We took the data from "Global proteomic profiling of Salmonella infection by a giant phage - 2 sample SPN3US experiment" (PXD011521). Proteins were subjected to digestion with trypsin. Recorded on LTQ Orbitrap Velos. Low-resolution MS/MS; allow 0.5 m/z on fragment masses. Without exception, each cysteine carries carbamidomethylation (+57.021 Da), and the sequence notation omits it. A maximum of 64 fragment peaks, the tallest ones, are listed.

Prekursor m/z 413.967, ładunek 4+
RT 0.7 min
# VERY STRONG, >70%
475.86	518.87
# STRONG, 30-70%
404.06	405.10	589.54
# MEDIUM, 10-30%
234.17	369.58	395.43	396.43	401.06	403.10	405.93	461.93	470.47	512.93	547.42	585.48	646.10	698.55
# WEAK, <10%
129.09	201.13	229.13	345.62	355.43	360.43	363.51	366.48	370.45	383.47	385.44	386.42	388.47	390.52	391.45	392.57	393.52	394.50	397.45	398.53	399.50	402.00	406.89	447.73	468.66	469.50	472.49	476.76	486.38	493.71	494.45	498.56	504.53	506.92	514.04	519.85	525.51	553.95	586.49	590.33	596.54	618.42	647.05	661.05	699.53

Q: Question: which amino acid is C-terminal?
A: K = lysine.

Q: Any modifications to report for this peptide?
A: None.

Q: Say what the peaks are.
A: 234.17 [y2], 547.42 [y5], 618.42 [y6], 470.47 [y9^2+], 585.48 [y11^2+], 475.86 [y13^3+], 229.13 [b2], 461.93 [b8^2+], 553.95 [b10^2+], 589.54 [b11^2+], 646.10 [b12^2+], 201.13 [a2]

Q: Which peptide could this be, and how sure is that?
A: VEVRDDAHLAALESK
ID confidence: 99%
Close rivals: none found